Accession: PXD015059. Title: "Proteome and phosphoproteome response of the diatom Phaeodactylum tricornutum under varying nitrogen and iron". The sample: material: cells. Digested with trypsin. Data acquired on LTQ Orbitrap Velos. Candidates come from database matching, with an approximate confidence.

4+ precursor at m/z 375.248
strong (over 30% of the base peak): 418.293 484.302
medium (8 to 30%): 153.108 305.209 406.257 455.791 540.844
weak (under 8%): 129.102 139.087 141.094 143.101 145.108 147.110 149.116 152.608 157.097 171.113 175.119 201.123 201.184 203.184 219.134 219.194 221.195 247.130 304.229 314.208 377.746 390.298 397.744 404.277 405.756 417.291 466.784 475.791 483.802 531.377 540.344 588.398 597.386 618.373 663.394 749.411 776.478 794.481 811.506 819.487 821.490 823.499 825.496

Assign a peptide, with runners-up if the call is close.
{"[+304.2054]-LIGVGFK[+304.2054]R": "near certain, 99%"}

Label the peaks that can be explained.
484.302  y6²⁺
418.293  b1
406.257  y4²⁺
540.844  y7²⁺
455.791  y5²⁺
305.209  cleaved tag
129.102  int. GV-CO
588.398  b3
390.298  a1
157.097  int. GV
175.119  y1
377.746  y3²⁺
531.377  b2
397.744  y4-NH3²⁺
811.506  y4
171.113  int. IG
794.481  y4-NH3
475.791  y6-NH3²⁺